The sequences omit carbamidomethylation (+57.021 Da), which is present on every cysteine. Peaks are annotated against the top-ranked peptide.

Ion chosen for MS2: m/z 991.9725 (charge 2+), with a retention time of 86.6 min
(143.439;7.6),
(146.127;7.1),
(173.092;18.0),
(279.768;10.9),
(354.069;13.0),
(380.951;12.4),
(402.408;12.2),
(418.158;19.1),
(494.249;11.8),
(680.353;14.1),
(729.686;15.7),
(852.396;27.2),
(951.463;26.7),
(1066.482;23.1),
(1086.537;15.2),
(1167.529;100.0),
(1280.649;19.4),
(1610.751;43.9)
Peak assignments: y10 1167.529, y14 1610.751, y7 852.396, y8 951.463, y9 1066.482, int(SNDT) 418.158, b2 173.092
Candidates:
#1 TALSNDTITDVQSNAYNR (high)
Modifications: none
Formula: C81H131N25O33
Theoretical neutral mass: 1981.9341 Da
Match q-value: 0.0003
Source protein: Uncharacterized protein (Bd3345, Q6MI31)
Species: Bdellovibrio bacteriovorus

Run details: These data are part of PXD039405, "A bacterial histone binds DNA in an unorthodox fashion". Experimental condition: organism: Bdellovibrio bacteriovorus; material: cells; extract: whole cell extract; method: Q Exactive, HCD, 120 min gradient. Peptides were produced with trypsin as the protease. These are HCD spectra.